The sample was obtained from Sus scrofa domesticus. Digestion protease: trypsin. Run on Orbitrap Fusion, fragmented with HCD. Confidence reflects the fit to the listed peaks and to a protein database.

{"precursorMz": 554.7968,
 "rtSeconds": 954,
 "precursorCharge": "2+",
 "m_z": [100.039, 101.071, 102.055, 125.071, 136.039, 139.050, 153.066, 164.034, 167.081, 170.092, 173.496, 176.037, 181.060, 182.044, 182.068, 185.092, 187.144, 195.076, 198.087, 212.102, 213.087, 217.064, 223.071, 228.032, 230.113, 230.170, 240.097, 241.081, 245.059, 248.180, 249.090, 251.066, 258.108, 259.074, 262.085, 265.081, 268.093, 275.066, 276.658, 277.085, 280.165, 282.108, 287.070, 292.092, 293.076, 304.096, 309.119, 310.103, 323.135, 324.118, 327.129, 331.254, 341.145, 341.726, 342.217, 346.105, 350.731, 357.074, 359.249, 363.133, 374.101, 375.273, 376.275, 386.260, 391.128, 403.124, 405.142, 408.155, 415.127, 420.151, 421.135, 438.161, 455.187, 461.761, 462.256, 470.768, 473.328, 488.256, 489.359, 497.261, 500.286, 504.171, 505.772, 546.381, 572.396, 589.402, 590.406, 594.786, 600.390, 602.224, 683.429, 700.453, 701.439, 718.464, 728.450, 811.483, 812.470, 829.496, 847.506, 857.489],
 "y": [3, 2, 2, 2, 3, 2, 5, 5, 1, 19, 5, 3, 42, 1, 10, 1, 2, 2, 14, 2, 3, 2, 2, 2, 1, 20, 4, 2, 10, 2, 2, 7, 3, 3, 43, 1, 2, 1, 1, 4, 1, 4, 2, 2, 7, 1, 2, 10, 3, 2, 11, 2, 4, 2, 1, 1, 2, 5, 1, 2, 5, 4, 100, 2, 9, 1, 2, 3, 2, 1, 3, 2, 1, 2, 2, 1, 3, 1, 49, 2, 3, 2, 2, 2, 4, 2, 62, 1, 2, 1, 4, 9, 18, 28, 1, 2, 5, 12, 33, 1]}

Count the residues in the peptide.
It contains 7 residues.

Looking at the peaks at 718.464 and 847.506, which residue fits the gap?
Observed 129.042, residue mass 129.043, matched to glutamate (E).

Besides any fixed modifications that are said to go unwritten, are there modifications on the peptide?
Yes, specifically oxidation on M2 and a TMT 6/10/11-plex tag on K7.

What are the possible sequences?
NM[Oxidation]EQTIK[TMT6plex] [confident]

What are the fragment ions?
376.275,y(1) +K[TMT6plex]
489.359,y(2) +I
590.406,y(3) +T
718.464,y(4) +Q
847.506,y(5) +E
262.085,b(2) +NM[Oxidation]
391.128,b(3) +E
359.249,y(1)-NH3
572.396,y(3)-H2O
700.453,y(4)-H2O
701.439,y(4)-NH3
350.731,y(4)-H2O++
829.496,y(5)-H2O
198.087,b(2)-CH4SO
245.059,b(2)-NH3
327.129,b(3)-CH4SO
374.101,b(3)-NH3
455.187,b(4)-CH4SO
602.224,b(5)-H2O
363.133,a(3)
212.102,int QT-H2O
230.113,int QT
240.097,int EQ-H2O
249.090,int M[Oxidation]E-CO
258.108,int EQ
259.074,int M[Oxidation]E-H2O
277.085,int M[Oxidation]E
405.142,int M[Oxidation]EQ
101.071,Imm-Q
102.055,Imm-E
230.170,whole tag

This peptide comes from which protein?
Myosin-7 (MYH7, P79293), residues 1785 to 1791 (other genes whose proteins hold it: 42).

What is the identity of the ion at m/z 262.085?
You are looking at b(2) at m/z 262.085, which corresponds to the first 2 residues (NM), charge 1+.

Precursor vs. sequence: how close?
The error is -0.6 ppm relative to the theoretical m/z of 554.7971.

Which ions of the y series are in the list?
y1, y2, y3, y4 and y5.